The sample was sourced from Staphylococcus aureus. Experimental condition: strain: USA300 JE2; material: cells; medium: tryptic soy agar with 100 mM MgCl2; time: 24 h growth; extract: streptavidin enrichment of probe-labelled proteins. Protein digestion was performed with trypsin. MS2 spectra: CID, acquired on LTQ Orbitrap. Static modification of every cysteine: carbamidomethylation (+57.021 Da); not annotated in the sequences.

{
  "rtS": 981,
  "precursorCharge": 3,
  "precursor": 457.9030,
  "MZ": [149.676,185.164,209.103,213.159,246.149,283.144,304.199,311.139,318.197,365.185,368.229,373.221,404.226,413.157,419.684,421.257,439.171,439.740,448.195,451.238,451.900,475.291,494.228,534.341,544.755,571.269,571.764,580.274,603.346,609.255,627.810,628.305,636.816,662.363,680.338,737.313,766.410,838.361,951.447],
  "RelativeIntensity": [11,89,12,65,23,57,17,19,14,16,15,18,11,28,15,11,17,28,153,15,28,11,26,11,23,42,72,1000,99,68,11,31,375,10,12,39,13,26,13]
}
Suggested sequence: VLAHITQDESMK (99%)
Elemental formula: C58H98N16O20S
Error: +0.6 ppm
Matched intensity: 80%
Bond coverage: 9 of 11
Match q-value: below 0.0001
Measured neutral mass: 1370.687 Da
Order not fixed by the main ion series: S10-K12
Peak labels: 365.19 [y3] | 494.23 [y4] | 609.26 [y5] | 737.31 [y6] | 838.36 [y7] | 419.68 [y7++] | 951.45 [y8] | 544.76 [y9++] | 580.27 [y10++] | 636.82 [y11++] | 213.16 [b2] | 421.26 [b4] | 534.34 [b5] | 318.20 [b6++] | 439.74 [b8++] | 571.27 [y10-H2O++] | 571.76 [y10-NH3++] | 627.81 [y11-H2O++] | 628.31 [y11-NH3++] | 373.22 [b7-H2O++] | 185.16 [a2] | 451.90 [parent-H2O+++] | 209.10 [int AH]